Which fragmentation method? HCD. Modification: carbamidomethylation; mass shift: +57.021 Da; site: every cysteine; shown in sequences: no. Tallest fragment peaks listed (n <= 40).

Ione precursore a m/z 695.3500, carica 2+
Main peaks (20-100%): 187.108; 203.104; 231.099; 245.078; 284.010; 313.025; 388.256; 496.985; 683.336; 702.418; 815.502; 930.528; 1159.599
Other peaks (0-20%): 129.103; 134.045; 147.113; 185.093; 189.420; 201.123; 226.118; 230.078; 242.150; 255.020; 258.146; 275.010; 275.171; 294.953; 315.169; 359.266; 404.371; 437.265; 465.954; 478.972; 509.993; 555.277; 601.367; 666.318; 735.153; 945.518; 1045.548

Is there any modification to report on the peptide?
No, none to report.

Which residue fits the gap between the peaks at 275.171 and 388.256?
It works out to 113.085, which fits leucine or isoleucine (L/I) (residue mass 113.084).

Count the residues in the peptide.
12 residues long.

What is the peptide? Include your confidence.
TENDDLTNVIQK
Estimated confidence: confident, 99%
Also possible: none found

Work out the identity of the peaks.
y1-H2O = 129.103; y1 = 147.113; a2 = 203.104; internal ND = 230.078; b2 = 231.099; internal IQ = 242.150; y2-NH3 = 258.146; y2 = 275.171; internal TNV = 315.169; y3 = 388.256; y5 = 601.367; y6 = 702.418; y7 = 815.502; y8 = 930.528; y9 = 1045.548; y10 = 1159.599

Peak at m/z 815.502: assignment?
m/z 815.502 is labelled y7, which refers to the last 7 residues (LTNVIQK), charge 1+.

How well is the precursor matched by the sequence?
That is an error of +5.1 ppm, since the calculated m/z is 695.3464.

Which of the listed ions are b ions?
b2.

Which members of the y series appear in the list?
y1, y2, y3, y5, y6, y7, y8, y9 and y10.